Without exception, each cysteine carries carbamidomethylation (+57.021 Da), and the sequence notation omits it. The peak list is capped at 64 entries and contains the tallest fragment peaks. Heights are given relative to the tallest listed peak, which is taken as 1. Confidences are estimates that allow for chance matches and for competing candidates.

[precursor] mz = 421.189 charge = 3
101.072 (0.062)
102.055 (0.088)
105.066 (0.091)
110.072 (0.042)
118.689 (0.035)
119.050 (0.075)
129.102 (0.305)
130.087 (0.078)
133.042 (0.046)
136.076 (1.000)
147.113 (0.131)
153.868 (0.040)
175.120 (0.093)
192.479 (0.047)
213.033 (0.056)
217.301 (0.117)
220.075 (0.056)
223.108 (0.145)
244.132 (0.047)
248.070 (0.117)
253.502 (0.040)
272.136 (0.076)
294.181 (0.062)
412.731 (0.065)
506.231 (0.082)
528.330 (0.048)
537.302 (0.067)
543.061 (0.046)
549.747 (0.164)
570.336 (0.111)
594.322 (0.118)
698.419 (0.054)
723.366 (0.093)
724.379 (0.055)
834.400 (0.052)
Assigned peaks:
y1 +K 147.113
y2 +F 294.181
y4 +DK 537.302
y5 +G 594.322
y6 +E 723.366
y8²⁺ +CQ 506.231
y9²⁺ +S 549.747
y1-H2O 129.102
y1-NH3 130.087
y7-NH3 834.400
a2 223.108
SC-CO internal 220.075
SC internal 248.070
imm(Q) 101.072
imm(E) 102.055
imm(C(cam)) 133.042
imm(Y) 136.076
Candidate sequences:
1. YSCQEGDKFK (prob. 99%)
Modified residues: only the fixed ones
Chemical formula: C54H80N14O19S
Theoretical neutral mass: 1260.5445 Da
Explained intensity: 70%
Bonds covered: 7 of 9
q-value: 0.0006
Neutral mass: 1260.545 Da
Stretches of unproven order: C3-Q4, D7-K8

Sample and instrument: Digestion: trypsin. Instrument: Q Exactive HF.